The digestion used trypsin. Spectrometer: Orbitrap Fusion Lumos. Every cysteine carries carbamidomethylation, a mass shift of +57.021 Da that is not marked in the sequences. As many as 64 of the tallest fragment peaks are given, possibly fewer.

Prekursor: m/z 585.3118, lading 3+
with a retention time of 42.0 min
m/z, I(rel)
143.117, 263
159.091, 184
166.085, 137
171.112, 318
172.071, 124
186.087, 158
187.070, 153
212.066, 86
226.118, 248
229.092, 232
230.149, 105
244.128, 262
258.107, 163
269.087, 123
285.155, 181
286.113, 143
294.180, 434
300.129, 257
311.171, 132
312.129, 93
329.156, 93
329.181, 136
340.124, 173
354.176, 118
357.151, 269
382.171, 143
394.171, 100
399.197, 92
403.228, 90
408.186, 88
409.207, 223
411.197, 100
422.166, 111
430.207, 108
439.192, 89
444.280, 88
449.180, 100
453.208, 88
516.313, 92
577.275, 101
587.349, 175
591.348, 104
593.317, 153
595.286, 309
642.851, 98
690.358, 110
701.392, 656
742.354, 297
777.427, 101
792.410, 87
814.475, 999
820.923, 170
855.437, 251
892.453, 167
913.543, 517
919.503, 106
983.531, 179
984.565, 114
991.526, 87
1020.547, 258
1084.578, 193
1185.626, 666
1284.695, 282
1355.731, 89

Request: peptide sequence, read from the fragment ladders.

For precursor m/z 585.3118 and charge 3+: neutral mass 1752.914 Da.

With water plus a proton (19.018) as the starting point, the y ladder from the C-terminus reads:
y1 166.085: +147.067 = F
y2 294.180: +128.095 = K
y3 409.207: +115.027 = D
y4 595.286: +186.079 = W
y5 742.354: +147.068 = F
y6 855.437: +113.083 = L/I
y7 983.531: +128.094 = K
y8 1084.578: +101.047 = T
y9 1185.626: +101.048 = T
y10 1284.695: +99.069 = V
y11 1355.731: +71.036 = A
From the final y ion to the full peptide (MH+): 398.19 = residues left unassigned

b ions: N-terminus first, starting mass one proton (1.007):
b2 171.112: +170.105 = possibly A + V, or G + L/I
b3 285.155: +114.043 = N
b4 399.197: +114.042 = N

So far the sequence reads (170.105 Da)NNAVTTKLFWDKF, with masses in place of the unread parts. I and L are not distinguished.

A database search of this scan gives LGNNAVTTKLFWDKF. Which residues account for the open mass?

Gap 170.105 -> LG (170.106)
The whole peptide comes to 1752.920 Da, against 1752.914 measured.

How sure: 0.99
What each peak is: {"1185.626": "y9", "294.180": "y2", "171.112": "b2", "595.286": "y4", "742.354": "y5", "1284.695": "y10", "357.151": "internal-GNNA", "143.117": "a2", "300.129": "internal-NNA", "855.437": "y6", "409.207": "y3", "1084.578": "y8", "159.091": "imm. W", "285.155": "b3", "983.531": "y7", "820.923": "y14²⁺", "593.317": "y9²⁺", "382.171": "b4-NH3", "286.113": "internal-GNN", "166.085": "y1", "430.207": "internal-WDK", "577.275": "y4-H2O", "449.180": "internal-FWD", "642.851": "y10²⁺", "399.197": "b4", "1355.731": "y11", "444.280": "internal-TTKL", "453.208": "b5-NH3", "792.410": "y13²⁺"}